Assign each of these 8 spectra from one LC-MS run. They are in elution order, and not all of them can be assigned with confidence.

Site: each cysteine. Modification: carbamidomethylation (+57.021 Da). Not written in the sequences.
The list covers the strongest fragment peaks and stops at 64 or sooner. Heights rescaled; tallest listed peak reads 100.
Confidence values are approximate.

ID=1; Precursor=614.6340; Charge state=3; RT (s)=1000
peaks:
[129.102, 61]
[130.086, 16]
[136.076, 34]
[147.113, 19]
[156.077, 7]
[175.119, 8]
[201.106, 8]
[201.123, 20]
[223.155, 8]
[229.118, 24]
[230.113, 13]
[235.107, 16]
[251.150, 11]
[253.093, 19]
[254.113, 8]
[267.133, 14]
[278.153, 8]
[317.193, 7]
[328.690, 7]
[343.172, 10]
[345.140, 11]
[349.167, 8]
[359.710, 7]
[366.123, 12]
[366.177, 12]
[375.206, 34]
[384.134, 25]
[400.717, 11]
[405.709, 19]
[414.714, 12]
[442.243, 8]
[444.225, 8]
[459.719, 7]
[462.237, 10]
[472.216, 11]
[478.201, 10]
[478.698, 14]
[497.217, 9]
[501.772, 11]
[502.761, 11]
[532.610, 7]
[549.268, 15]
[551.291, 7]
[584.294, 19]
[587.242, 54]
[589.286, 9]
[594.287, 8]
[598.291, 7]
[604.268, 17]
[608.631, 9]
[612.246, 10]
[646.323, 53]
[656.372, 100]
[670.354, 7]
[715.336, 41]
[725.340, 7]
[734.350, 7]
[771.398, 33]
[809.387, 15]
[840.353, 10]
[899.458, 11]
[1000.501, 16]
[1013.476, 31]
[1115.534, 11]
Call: RGEEDKIGFYPSSPMK via the M+1 peak
Confidence: 0.99
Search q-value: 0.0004
Organism: Methanothermobacter thermautotrophicus
Residues whose order the peaks leave open: R1-E3, G8-F9
Peaks accounted for: 129.102 = y1-H2O | 130.086 = y1-NH3 | 136.076 = imm. Y | 147.113 = y1 | 278.153 = y2 | 343.172 = b3 | 349.167 = b6-H2O++ | 375.206 = y3 | 405.709 = b7-H2O++ | 414.714 = b7++ | 444.225 = y4-H2O | 462.237 = y4 | 472.216 = b4 | 549.268 = y5 | 587.242 = b5 | 589.286 = b10-H2O++ | 598.291 = b10++ | 608.631 = p-NH3+++ | 646.323 = y6 | 715.336 = b6 | 725.340 = b13-NH3++ | 809.387 = y7 | 1013.476 = y9

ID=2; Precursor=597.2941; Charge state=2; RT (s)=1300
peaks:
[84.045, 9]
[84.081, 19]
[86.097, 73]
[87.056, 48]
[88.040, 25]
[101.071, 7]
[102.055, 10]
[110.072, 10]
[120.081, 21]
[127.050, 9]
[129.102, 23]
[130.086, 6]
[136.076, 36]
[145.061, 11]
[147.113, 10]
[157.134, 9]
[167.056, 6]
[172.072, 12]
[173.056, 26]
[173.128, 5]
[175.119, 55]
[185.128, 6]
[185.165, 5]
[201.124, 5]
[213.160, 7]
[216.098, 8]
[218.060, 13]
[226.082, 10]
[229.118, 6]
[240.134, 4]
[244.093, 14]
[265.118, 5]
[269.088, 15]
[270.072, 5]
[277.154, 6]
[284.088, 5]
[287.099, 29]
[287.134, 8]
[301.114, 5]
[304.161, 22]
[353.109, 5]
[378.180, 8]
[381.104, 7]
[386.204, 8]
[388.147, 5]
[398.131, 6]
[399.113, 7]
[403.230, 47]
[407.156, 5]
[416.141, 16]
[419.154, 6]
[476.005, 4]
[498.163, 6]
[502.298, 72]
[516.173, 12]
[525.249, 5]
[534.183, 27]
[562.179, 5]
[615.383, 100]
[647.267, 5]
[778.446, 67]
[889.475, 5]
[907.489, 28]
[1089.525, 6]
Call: N(deam)GNEYLVVER
Confidence: 0.95
Mass error: +1.0 ppm
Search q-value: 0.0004
Organism: Acetivibrio thermocellus
Residues whose order the peaks leave open: N1-G2
Peaks accounted for: 84.045 = imm. E-H2O | 86.097 = imm. L/I | 87.056 = imm. N | 88.040 = a1 | 102.055 = imm. E | 136.076 = imm. Y | 145.061 = a2 | 172.072 = GN internal | 173.056 = b2 | 175.119 = y1 | 185.165 = LV-CO internal | 201.124 = VE-CO internal | 213.160 = LV internal | 216.098 = NE-CO internal | 226.082 = NE-H2O internal | 229.118 = VE internal | 244.093 = NE internal | 269.088 = b3-H2O | 270.072 = b3-NH3 | 277.154 = YL internal | 287.099 = b3 | 287.134 = y2-NH3 | 301.114 = GNE internal | 304.161 = y2 | 386.204 = y3-NH3 | 388.147 = a4 | 398.131 = b4-H2O | 399.113 = b4-NH3 | 403.230 = y3 | 407.156 = NEY internal | 416.141 = b4 | 502.298 = y4 | 562.179 = b5-NH3 | 615.383 = y5 | 778.446 = y6 | 889.475 = y7-H2O | 907.489 = y7

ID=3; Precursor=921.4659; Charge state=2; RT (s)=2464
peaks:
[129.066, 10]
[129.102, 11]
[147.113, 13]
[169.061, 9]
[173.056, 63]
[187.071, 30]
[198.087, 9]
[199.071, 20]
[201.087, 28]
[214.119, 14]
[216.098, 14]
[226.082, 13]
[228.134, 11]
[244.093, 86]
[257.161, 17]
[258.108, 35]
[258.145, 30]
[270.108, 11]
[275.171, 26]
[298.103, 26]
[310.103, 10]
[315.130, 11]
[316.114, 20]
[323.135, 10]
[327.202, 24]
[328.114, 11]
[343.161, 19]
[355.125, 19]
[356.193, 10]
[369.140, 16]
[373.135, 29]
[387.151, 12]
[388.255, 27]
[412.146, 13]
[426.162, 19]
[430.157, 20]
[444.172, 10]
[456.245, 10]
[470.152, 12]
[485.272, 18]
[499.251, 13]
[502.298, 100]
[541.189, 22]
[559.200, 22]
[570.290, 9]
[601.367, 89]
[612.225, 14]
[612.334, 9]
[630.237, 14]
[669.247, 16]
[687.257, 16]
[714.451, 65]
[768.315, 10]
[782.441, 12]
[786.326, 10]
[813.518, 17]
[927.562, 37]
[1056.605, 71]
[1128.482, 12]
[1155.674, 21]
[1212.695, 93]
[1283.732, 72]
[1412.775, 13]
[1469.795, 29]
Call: SGAEGS(-h2o)SEVENVIVNLQK
Confidence: 0.30
Could also be: SGAEGSS(-h2o)EVENVIVNLQK, 0.25; SGAE(-h2o)GSSEVENVIVNLQK, 0.20; SGAEGSSE(-h2o)VENVIVNLQK, 0.15
Organism: Acetivibrio thermocellus
Peaks accounted for (first sequence): 129.102 = y1-H2O | 147.113 = y1 | 198.087 = b3-H2O | 216.098 = b3 | 257.161 = y2-H2O | 258.108 = GAE internal | 258.145 = y2-NH3 | 275.171 = y2 | 315.130 = GAEG internal | 327.202 = NVI internal | 343.161 = VEN internal | 356.193 = NLQ internal | 388.255 = y3 | 456.245 = ENVI internal | 485.272 = y4-NH3 | 502.298 = y4 | 601.367 = y5 | 669.247 = b8-H2O | 687.257 = b8 | 714.451 = y6 | 768.315 = b9-H2O | 786.326 = b9 | 813.518 = y7 | 927.562 = y8 | 1056.605 = y9 | 1128.482 = b12 | 1155.674 = y10

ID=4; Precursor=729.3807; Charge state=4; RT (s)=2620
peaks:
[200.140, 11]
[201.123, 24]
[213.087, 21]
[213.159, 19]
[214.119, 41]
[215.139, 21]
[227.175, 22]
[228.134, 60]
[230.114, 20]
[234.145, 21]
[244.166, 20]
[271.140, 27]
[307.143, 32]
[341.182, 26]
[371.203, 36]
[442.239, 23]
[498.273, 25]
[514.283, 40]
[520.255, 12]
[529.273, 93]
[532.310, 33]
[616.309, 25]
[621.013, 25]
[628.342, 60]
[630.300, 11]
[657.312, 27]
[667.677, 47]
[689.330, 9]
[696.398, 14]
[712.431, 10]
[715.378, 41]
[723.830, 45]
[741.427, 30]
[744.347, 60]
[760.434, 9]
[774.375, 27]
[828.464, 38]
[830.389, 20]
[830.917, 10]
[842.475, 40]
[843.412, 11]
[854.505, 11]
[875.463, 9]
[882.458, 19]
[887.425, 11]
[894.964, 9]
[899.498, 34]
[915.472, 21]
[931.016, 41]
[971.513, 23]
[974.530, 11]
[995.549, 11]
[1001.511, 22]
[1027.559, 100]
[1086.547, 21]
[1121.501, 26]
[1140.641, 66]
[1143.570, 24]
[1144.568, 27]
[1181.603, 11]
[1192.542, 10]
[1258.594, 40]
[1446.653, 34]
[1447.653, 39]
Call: ITTYHVIAQIINVGMN(deam)GDETLVSAHSK via the M+2 peak
Confidence: 0.90
Organism: Methanothermobacter thermautotrophicus
Residues whose order the peaks leave open: I1-T2, T3-H5, N12-V13, G14-M15, S26-K27
Peaks accounted for: 200.140 = IN-CO internal | 213.159 = VI internal | 214.119 = NV internal | 215.139 = b2 | 227.175 = II internal | 228.134 = IN internal | 234.145 = y2 | 271.140 = NVG internal | 371.203 = y3 | 442.239 = y4 | 514.283 = b9++ | 529.273 = y5 | 616.309 = b5 | 628.342 = y6 | 715.378 = b6 | 723.830 = y14++ | 741.427 = y7 | 828.464 = b7 | 830.389 = y16++ | 842.475 = y8 | 899.498 = b8 | 971.513 = y9 | 1027.559 = b9 | 1086.547 = y10 | 1140.641 = b10 | 1143.570 = y11 | 1144.568 = y11 13C | 1258.594 = y12 | 1446.653 = y14 | 1447.653 = y14 13C

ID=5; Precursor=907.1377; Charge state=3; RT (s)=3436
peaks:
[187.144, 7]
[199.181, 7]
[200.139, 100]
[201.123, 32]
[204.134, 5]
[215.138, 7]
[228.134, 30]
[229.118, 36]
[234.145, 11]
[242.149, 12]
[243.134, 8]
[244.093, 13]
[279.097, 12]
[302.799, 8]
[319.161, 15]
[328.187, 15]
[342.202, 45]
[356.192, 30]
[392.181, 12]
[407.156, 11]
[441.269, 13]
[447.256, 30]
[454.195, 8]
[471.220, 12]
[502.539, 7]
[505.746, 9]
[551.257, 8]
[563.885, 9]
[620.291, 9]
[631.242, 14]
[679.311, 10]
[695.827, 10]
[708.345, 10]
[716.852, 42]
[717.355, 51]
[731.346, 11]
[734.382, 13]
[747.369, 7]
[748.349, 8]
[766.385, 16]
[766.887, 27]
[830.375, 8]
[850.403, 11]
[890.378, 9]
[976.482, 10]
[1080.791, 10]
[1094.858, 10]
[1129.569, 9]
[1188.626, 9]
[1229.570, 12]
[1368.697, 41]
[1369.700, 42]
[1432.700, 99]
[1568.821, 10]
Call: NLQDYILDIVVPM(ox)EEQIEIKDGK via the M+1 peak
Confidence: 0.90
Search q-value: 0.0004
Organism: Acetivibrio thermocellus
Residues whose order the peaks leave open: N1-L2, Y5-I6, L7-V10, P12-I19, G22-K23
Peaks accounted for: 200.139 = a2 | 201.123 = LD-CO internal | 204.134 = y2 | 215.138 = IE-CO internal | 228.134 = b2 | 229.118 = LD internal | 242.149 = LQ internal | 243.134 = IE internal | 244.093 = QD internal | 279.097 = DY internal | 319.161 = y3 | 328.187 = DIV internal | 342.202 = ILD internal | 356.192 = b3 | 392.181 = DYI internal | 407.156 = QDY internal | 441.269 = LDIV internal | 447.256 = y4 | 454.195 = b4-NH3 | 471.220 = b4 | 631.242 = PM(ox)EEQ internal | 708.345 = y12-NH3++ | 716.852 = y12++ | 717.355 = y12++ 13C | 747.369 = b6 | 766.385 = y13++ | 766.887 = y13++ 13C | 1368.697 = y12-CH4SO | 1369.700 = y12-CH4SO 13C | 1432.700 = y12

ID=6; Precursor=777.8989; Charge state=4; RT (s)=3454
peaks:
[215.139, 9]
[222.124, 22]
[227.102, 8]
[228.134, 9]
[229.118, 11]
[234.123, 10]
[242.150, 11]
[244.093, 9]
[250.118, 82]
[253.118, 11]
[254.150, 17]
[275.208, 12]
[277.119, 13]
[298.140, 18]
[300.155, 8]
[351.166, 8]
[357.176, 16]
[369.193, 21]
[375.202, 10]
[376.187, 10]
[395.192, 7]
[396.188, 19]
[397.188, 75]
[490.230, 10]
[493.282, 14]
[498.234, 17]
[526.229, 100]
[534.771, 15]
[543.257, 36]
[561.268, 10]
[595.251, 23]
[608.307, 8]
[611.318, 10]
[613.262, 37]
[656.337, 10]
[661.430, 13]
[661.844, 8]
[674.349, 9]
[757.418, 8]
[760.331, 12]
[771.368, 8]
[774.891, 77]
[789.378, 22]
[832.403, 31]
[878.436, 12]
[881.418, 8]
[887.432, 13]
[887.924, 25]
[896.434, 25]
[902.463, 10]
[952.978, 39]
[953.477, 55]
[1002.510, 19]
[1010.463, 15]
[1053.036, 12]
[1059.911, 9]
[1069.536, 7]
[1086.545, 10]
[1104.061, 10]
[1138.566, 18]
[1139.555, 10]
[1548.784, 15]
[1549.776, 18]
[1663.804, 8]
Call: EGINFIDITTVLQDPEALKECIDSMKK via the M+1 peak
Confidence: 0.99
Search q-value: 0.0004
Organism: Acetivibrio thermocellus
Residues whose order the peaks leave open: E1-I3, N4-F5, P15-E16, A17-L18, C21-I22, S24-M25
Peaks accounted for: 275.208 = y2 | 298.140 = PEA internal | 300.155 = b3 | 357.176 = LQD internal | 375.202 = INF internal | 376.187 = FID internal | 396.188 = b4-H2O | 490.230 = NFID internal | 493.282 = y4 | 543.257 = b5-H2O | 561.268 = b5 | 608.307 = y5 | 656.337 = b6-H2O | 661.844 = y11++ | 674.349 = b6 | 771.368 = b7-H2O | 774.891 = y13++ | 789.378 = b7 | 832.403 = y14++ | 881.418 = y7 | 887.432 = y15-H2O++ | 887.924 = y15-NH3++ | 896.434 = y15++ | 902.463 = b8 | 952.978 = y16++ | 953.477 = y16++ 13C | 1002.510 = y17++ | 1010.463 = y8 | 1053.036 = y18++ | 1086.545 = b10-H2O | 1138.566 = y9 | 1548.784 = y13 | 1549.776 = y13 13C | 1663.804 = y14

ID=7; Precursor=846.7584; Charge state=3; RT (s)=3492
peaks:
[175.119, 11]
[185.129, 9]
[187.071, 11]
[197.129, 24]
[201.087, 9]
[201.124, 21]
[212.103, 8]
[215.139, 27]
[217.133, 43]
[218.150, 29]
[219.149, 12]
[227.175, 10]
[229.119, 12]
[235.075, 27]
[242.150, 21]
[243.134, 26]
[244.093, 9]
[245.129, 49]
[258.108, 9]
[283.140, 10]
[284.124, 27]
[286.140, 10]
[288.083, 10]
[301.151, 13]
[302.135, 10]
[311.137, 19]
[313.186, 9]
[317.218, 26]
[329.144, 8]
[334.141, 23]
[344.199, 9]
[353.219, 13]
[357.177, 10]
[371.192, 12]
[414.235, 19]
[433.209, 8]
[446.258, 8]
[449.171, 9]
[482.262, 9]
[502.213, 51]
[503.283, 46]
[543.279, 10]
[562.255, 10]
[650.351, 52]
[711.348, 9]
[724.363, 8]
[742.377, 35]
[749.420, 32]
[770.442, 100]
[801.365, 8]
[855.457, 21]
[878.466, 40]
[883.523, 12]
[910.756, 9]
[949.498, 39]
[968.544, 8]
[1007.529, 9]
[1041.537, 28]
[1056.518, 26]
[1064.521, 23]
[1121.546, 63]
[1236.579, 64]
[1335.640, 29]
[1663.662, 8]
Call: ATKLQ(deam)EALLSM(ox)VDGDAEVFGEVAK
Confidence: 0.70
Could also be: ATKLQEALLSM(ox)VDGDAEVFGEVAK via the M+1 peak, 0.20
Peaks accounted for (first sequence): 201.124 = y2-NH3 | 218.150 = y2 | 244.093 = GDA internal | 286.140 = GEV internal | 288.083 = DGD internal | 317.218 = y3 | 334.141 = SM(ox)V internal | 357.177 = GEVA internal | 433.209 = EVFG internal | 446.258 = y4 | 449.171 = SM(ox)VD internal | 503.283 = y5 | 650.351 = y6 | 749.420 = y7 | 878.466 = y8 | 949.498 = y9 | 1064.521 = y10 | 1121.546 = y11 | 1236.579 = y12 | 1335.640 = y13

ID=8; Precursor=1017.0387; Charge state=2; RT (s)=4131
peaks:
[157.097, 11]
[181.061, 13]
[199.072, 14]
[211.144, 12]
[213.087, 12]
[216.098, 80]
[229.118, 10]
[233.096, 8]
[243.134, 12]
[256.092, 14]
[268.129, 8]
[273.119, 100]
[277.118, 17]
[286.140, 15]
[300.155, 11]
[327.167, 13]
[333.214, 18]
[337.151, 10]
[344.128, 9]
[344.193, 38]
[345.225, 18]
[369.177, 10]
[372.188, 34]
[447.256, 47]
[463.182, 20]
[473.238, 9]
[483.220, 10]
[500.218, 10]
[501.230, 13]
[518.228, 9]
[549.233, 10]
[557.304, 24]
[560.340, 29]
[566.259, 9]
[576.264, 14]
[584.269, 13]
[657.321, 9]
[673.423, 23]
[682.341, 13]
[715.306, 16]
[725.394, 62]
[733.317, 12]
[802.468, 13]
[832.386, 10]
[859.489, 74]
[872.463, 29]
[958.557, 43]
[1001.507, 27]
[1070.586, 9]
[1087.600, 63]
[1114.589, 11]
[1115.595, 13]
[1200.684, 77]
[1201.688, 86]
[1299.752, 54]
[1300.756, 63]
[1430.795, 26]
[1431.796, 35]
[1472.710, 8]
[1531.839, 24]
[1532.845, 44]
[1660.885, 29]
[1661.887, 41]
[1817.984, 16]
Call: SQGVETMVLEVGELLNSVK via the M+1 peak
Confidence: 0.99
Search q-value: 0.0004
Organism: Acetivibrio thermocellus
Residues whose order the peaks leave open: S1-Q2, S17-K19
Peaks accounted for: 157.097 = GV internal | 199.072 = b2-NH3 | 216.098 = b2 | 229.118 = VE internal | 233.096 = TM internal | 243.134 = LE internal | 256.092 = b3-NH3 | 268.129 = GVE-H2O internal | 273.119 = b3 | 286.140 = GVE internal | 300.155 = GEL internal | 333.214 = y3 | 344.193 = a4 | 372.188 = b4 | 447.256 = y4 | 473.238 = a5 | 483.220 = b5-H2O | 501.230 = b5 | 560.340 = y5 | 584.269 = b6-H2O | 673.423 = y6 | 715.306 = b7-H2O | 733.317 = b7 | 802.468 = y7 | 832.386 = b8 | 859.489 = y8 | 958.557 = y9 | 1087.600 = y10 | 1200.684 = y11 | 1201.688 = y11 13C | 1299.752 = y12 | 1300.756 = y12 13C | 1430.795 = y13 | 1431.796 = y13 13C | 1531.839 = y14 | 1532.845 = y14 13C | 1660.885 = y15 | 1661.887 = y15 13C

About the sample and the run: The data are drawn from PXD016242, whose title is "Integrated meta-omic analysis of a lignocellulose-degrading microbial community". Experimental condition: organism: SEM1b microbial consortium (Ruminiclostridium thermocellum, Coprothermobacter proteolyticus, Methanothermobacter thermautotrophicus and others); material: cells from culture; medium: spruce cellulose medium; time: 13 h. Digestion was done with trypsin. Fragmentation by HCD; spectra measured on Q Exactive.